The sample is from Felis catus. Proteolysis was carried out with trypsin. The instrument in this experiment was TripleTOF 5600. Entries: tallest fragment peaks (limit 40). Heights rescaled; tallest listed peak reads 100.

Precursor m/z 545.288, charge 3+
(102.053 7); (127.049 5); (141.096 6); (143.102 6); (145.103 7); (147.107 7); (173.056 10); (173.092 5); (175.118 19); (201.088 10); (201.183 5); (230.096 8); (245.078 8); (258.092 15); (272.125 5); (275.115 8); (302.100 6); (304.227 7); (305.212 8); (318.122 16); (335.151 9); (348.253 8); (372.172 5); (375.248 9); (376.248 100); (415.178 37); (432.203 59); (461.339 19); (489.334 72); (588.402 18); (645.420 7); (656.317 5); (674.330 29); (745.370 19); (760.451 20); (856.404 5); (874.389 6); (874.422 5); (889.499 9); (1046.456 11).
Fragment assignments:
ion	m/z
immonium E	102.053
int GD	173.056
int EA-CO	173.092
y1	175.118
int EA	201.088
int PC(+57.02)-CO	230.096
int DE	245.078
int PC(+57.02)	258.092
int VGD	272.125
int GDE	302.100
whole tag	305.212
y2-NH3	318.122
y2	335.151
a1	348.253
b1	376.248
y3-NH3	415.178
y3	432.203
a2	461.339
b2	489.334
b3	588.402
b4	645.420
y5-H2O	656.317
y5	674.330
y6	745.370
b5	760.451
y7-H2O	856.404
y7	874.422
b6	889.499
y9	1046.456
ID: (+304.21)-ALVGDEAELPC(+57.02)R - 99%
Modifications: an iTRAQ 8-plex tag on the N-terminus and carbamidomethylation on C11
Elemental formula: C62[13C]7H116N19[15N]O23S
Monoisotopic mass: 1632.8448 Da
Backbone bonds with an ion: 10 of 11
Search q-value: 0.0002
Species: Felis catus
Neutral mass: 1632.842 Da
Residues whose order the peaks leave open: E8-L9